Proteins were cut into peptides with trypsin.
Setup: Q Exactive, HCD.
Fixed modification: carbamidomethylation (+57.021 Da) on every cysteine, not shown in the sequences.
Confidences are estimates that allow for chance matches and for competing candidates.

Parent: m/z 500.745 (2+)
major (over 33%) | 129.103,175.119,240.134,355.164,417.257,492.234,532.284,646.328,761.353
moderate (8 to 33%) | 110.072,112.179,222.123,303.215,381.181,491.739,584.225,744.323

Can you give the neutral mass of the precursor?
The expression (m/z − 1.00728) × 2 evaluates to 999.475 Da.

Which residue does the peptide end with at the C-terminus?
Arginine (R).

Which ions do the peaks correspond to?
761.35 is y6 | 175.12 is y1 | 646.33 is y5 | 417.26 is y3 | 240.13 is b2 | 492.23 is precursor-17(2+) | 355.16 is b3 | 532.28 is y4 | 491.74 is precursor-18(2+) | 222.12 is b2-18 | 303.22 is y2 | 744.32 is y6-17 | 381.18 is y6(2+)

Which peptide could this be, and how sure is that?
{"[-17.0265]-QKDNDNKR": "firm, 99%"}

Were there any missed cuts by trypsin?
It contains 2, located after K2 and K7.

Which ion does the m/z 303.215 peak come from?
The ion at m/z 303.215 is y2, corresponding to the last 2 residues (KR), charge 1+.

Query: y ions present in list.
y1, y2, y3, y4, y5 and y6.

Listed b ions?
b2 and b3.